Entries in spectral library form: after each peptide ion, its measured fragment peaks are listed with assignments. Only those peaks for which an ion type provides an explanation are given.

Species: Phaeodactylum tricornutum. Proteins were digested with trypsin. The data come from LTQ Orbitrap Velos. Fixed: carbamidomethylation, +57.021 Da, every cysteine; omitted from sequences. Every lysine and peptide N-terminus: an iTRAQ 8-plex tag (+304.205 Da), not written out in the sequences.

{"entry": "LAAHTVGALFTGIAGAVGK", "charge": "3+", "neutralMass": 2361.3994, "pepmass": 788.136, "mz": [129.102,157.097,305.211,349.215,390.736,399.741,418.291,440.268,449.276,451.314,477.786,489.327,504.299,508.336,513.305,560.369,569.846,607.405,643.381,678.446,684.900,693.902,697.428,713.410,722.415,735.463,778.960,798.475,806.500,814.475,842.991,897.548,919.587,976.607,1025.607,1077.659,1138.681,1224.726,1285.742,1443.807], "y": [72,52,103,70,100,156,69,56,60,189,391,44,44,516,1000,58,559,219,194,119,193,78,81,341,388,524,87,48,452,69,66,63,68,148,120,158,92,63,36,35], "label": ["internal VG-CO","internal VG","cleaved tag","b4 2+","b5-H2O 2+","b5 2+","b1","b6-H2O 2+","b6 2+","y1","b7 2+","b2","b8-H2O 2+","y2","b8 2+","b3","b9 2+","y3","b10 2+","y4","b11-H2O 2+","b11 2+","b4","b12-H2O 2+","b12 2+","y5","b13 2+","b5","y6","b14 2+","b15 2+","b6","y7","y8","b8","y9","b9","y10","b10","b12"]}
Assignment confidence: secure

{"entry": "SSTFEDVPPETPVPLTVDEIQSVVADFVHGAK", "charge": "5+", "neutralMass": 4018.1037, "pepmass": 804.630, "mz": [211.144,245.076,294.180,316.149,324.154,358.718,392.146,425.202,451.316,526.286,574.818,579.376,580.321,621.323,624.353,655.326,673.884,716.434,717.403,727.395,772.922,777.095,777.428,781.432,837.970,838.475,902.495,951.506,960.005,971.459,983.866,984.199,1042.537,1060.569,1070.526,1148.643,1165.134,1165.639], "y": [39,66,44,35,34,37,38,97,103,57,95,115,73,244,260,49,126,92,334,52,156,69,123,261,75,85,62,84,120,475,294,731,44,57,1000,35,54,95], "label": ["internal PL","internal ED","internal VPP","internal TVD","internal PPE","y4 2+","internal FED","internal PPET","y1","internal PLTVD","y8 2+","y3","b3","internal PPETPV","y9 2+","internal PLTVDE","y10 2+","y4","y11 2+","b4","y12-NH3 2+","y19 3+","y19 3+ 13C","y12 2+","y13 2+","y13 2+ 13C","y14 2+","y24 3+","y15 2+","b6","y25 3+","y25 3+ 13C","a7","y7-NH3","b7","y8","y19 2+","y19 2+ 13C"]}
Assignment confidence: secure

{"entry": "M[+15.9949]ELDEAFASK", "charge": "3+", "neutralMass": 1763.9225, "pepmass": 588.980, "mz": [102.055,305.210,451.315,452.246,538.348,581.288,591.371,609.383,694.374,745.401,756.452,809.396,874.443,938.441,945.479,1009.477], "y": [277,316,681,248,1000,367,134,776,252,95,237,346,97,620,145,882], "label": ["E immonium","cleaved tag","y1","b1","y2","b2","y3-H2O","y3","b3","b4-CH4SO","y4","b4","b5-CH4SO","b5","b6-CH4SO","b6"]}
Assignment confidence: secure